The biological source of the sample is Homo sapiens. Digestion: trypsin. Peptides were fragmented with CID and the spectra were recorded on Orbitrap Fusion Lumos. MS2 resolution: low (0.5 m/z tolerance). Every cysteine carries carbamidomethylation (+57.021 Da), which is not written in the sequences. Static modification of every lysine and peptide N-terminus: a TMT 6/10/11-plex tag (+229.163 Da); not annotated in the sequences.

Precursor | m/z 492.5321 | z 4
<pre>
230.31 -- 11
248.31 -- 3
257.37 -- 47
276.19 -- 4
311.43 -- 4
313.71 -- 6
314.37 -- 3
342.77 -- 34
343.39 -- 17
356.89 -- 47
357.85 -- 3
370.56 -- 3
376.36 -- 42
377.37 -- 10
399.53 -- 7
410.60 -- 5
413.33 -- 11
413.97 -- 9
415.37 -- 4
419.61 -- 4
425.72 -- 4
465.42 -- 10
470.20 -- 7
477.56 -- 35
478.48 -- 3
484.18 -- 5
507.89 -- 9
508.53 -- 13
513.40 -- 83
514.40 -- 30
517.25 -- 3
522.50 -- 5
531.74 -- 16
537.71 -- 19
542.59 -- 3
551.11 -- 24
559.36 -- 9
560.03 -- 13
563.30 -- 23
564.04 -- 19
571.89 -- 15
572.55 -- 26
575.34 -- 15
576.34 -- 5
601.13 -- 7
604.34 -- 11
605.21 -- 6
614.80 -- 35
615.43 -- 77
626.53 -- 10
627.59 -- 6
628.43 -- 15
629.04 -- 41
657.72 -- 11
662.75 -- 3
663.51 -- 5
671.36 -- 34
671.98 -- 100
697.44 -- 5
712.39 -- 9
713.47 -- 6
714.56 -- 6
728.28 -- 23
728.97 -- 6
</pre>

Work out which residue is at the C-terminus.
Lysine [K].

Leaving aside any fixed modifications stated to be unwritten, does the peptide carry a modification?
None to report.

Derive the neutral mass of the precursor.
(m/z − 1.00728) × 4 = 1966.099 Da.

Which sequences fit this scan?
1. GQCHLQFQLIHK [firm]

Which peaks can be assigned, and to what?
y1 +K	376.36
y2 +H	513.40
y2^2	257.37
y3 +I	626.53
y6^2 +FQL	507.89
y7^2 +Q	571.89
y8^2 +L	628.43
b2 +GQ	415.37
b3 +C	575.34
b4 +H	712.39
b4^2	356.89
b5^2 +L	413.33
b6^2 +Q	477.56
b7^2 +F	551.11
b8^2 +Q	614.80
b9^2 +L	671.36
b10^2 +I	728.28
y1+i	377.37
y2+i	514.40
b3+i	576.34

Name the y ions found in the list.
y1, y2, y3, y6, y7 and y8.

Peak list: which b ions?
b2, b3, b4, b5, b6, b7, b8, b9 and b10.